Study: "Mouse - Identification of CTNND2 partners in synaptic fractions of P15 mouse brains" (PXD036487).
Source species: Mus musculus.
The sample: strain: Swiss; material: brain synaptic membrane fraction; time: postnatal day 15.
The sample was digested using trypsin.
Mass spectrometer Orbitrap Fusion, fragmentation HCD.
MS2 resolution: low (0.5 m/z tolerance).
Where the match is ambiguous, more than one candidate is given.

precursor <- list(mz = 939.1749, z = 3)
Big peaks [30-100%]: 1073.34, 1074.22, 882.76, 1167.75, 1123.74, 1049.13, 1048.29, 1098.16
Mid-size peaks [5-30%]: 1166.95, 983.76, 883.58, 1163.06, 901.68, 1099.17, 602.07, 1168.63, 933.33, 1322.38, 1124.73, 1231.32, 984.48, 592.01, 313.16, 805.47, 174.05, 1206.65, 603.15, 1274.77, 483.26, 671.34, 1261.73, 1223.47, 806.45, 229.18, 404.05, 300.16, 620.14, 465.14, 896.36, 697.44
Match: LGPSQSTPTGESVISITELISAMKQIK - probable
Calculated monoisotopic mass: 2814.5049 Da | Mass error: -0.7 ppm | Explained intensity: 39% | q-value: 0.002 | Protein's organism: Mus musculus | Observed mass: 2814.503 Da | Stretches of unproven order: L1-G2, P8-I16, T17-I20, S21-K27
Assigned peaks: b5-H2O 465.14, b5 483.26, b7 671.34, y7 805.47, y25^3 882.76, y26^3 or y8-NH3 901.68, parent-H2O^3 933.33, y20^2 1073.34, y21^2 1123.74, y22^2 1166.95, y23^2 1231.32, y11 1261.73, y24^2 1274.77